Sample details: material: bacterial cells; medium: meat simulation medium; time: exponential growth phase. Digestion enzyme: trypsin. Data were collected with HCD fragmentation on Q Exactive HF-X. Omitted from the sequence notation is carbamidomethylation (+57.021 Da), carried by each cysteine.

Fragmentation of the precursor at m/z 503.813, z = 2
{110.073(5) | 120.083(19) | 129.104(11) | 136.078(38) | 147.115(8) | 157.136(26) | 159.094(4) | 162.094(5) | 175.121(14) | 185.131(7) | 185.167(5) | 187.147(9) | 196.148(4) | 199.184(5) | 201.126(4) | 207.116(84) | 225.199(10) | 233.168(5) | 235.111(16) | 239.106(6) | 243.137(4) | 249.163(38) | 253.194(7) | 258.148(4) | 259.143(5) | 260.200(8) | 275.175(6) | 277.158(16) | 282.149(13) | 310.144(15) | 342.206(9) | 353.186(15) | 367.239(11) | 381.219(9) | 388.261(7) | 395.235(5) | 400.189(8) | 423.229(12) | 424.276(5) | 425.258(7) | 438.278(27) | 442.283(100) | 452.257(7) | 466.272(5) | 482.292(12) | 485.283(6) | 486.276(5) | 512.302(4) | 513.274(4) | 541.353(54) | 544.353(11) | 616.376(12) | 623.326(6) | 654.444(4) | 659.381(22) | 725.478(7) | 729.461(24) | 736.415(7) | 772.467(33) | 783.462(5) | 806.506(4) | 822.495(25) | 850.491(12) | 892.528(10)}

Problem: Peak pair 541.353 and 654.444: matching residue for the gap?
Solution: They sit 113.091 apart, and that matches leucine or isoleucine (L/I) (residue mass 113.084).

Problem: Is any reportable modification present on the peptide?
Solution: Yes, report dehydration on D3.

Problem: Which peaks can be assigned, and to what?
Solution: 175.121 -> y1; 442.283 -> y4; 541.353 -> y5; 654.444 -> y6; 725.478 -> y7; 822.495 -> y8; 185.131 -> b2; 282.149 -> b3; 353.186 -> b4; 466.272 -> b5; 424.276 -> y4-H2O; 425.258 -> y4-NH3; 157.136 -> a2; 438.278 -> a5; 367.239 -> internal-VPIG; 381.219 -> internal-D(-18.01)ALV; 395.235 -> internal-ID(-18.01)AL

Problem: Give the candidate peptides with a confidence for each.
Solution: AID(-18.01)ALVPIGR (90%)

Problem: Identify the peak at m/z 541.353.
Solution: Peak m/z 541.353 -> y5: the last 5 residues (VPIGR), charge 1+.